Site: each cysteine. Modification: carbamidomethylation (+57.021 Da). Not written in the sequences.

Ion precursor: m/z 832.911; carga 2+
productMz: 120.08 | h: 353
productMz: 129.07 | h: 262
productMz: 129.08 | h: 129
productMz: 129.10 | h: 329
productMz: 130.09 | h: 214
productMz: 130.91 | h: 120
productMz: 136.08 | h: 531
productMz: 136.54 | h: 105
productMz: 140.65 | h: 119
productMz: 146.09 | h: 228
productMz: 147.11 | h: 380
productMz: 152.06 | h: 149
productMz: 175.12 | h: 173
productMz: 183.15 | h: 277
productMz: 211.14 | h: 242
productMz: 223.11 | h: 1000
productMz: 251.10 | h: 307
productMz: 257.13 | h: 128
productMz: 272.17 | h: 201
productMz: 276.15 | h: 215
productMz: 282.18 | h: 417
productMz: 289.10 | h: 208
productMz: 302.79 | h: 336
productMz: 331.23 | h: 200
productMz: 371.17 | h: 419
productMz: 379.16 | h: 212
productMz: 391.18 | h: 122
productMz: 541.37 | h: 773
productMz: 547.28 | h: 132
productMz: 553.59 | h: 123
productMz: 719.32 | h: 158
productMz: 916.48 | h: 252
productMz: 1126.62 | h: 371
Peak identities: y1 +K = 147.11, y3 +AL = 331.23, y5 +PL = 541.37, y8 +CSQ = 916.48, y10 +PL = 1126.62, b2 +SY = 251.10, b3 +Q = 379.16, y1-H2O = 129.10, y1-NH3 = 130.09, a2 = 223.11, PL-CO internal = 183.15, PL internal = 211.14, PLA internal = 282.18, QC internal = 289.10, CPL internal = 371.17, immonium Y = 136.08
Candidate: SYQCPLCSQPLALK - 0.99
Matched intensity: 67% | Bonds covered: 7 of 13 | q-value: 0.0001 | From protein: Ribosomal RNA large subunit methyltransferase A (rrmA, B4EYJ4) | Position in protein: 2-15 | Organism: Proteus mirabilis | Neutral mass: 1663.807 Da

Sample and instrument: The study covers Candida albicans and Proteus mirabilis HI4320. The study asks why coinfection of enterocytes with Candida albicans and Proteus mirabilis causes more host cell damage than either microbe alone. For proteomics, P. mirabilis was grown in plain cell culture medium (KBM) or in Candida-conditioned KBM (CCM) for 5 h. Bacterial pellets (proteome) and supernatants (secretome) were analysed to compare hemolysin HpmA abundance. Experimental condition: strain: HI4320; medium: KBM cell culture medium; treatment: none (unconditioned medium); time: 5 h. The protein sample was treated with trypsin for digestion. These spectra were measured on Q Exactive HF.